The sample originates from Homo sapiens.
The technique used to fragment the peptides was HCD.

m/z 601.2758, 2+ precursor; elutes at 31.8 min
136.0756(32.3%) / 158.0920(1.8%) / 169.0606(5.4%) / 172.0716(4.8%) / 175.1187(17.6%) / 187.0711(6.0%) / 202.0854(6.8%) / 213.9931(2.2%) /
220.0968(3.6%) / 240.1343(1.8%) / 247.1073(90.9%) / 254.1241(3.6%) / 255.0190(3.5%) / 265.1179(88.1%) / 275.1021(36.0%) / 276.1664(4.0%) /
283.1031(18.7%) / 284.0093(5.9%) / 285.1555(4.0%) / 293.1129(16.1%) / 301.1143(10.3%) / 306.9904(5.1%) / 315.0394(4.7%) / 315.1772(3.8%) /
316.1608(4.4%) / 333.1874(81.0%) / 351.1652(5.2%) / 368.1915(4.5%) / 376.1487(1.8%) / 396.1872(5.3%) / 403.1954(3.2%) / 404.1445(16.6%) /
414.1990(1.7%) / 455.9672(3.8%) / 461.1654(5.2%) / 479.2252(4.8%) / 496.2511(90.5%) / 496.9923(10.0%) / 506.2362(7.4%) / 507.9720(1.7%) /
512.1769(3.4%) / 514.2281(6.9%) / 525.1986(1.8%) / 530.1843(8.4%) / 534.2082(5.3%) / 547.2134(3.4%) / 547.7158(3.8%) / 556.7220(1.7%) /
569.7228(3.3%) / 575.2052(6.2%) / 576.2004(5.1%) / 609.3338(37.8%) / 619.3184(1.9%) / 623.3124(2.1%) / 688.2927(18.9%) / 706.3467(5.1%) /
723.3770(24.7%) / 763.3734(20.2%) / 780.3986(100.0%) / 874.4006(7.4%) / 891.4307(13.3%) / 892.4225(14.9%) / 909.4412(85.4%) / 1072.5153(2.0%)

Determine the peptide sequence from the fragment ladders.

The 2+ precursor ion, m/z 601.2758, has neutral mass 1200.537 Da.

y-ion series, C-terminus onward, starting at 19.018 (water plus a proton):
y1 175.1187: +156.1009 = R
y2 276.1664: +101.0477 = T
y3 333.1874: +57.0210 = G
y4 496.2511: +163.0637 = Y
y5 609.3338: +113.0827 = L/I
y6 723.3770: +114.0432 = N
y7 780.3986: +57.0216 = G
y8 909.4412: +129.0426 = E
The whole peptide (MH+) lies 292.10 above the last y ion, matching a gap consistent with E + Y

So far the sequence reads [gap 292.10]EGNLYGTR, with masses in place of the unread parts. Leu and Ile weigh the same, so both are written L.

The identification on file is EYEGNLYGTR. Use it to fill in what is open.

Gap 292.10 -> EY (292.106)
Whole peptide: calculated 1200.541 Da, measured 1200.537.

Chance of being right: 99%
Peaks accounted for:
mz,ion
136.0756,Imm-Y
158.0920,y1-NH3
169.0606,internal EG-H2O
172.0716,internal GN
175.1187,y1
187.0711,internal EG
265.1179,a2
275.1021,b2-H2O
276.1664,y2
283.1031,internal EGN-H2O
285.1555,internal GNL
293.1129,b2
301.1143,internal EGN
315.1772,y3-H2O
316.1608,y3-NH3
333.1874,y3
404.1445,b3-H2O
414.1990,internal EGNL
461.1654,b4-H2O
479.2252,y4-NH3
496.2511,y4
575.2052,b5-H2O
609.3338,y5
688.2927,b6-H2O
706.3467,y6-NH3
723.3770,y6
763.3734,y7-NH3
780.3986,y7
891.4307,y8-H2O
892.4225,y8-NH3
909.4412,y8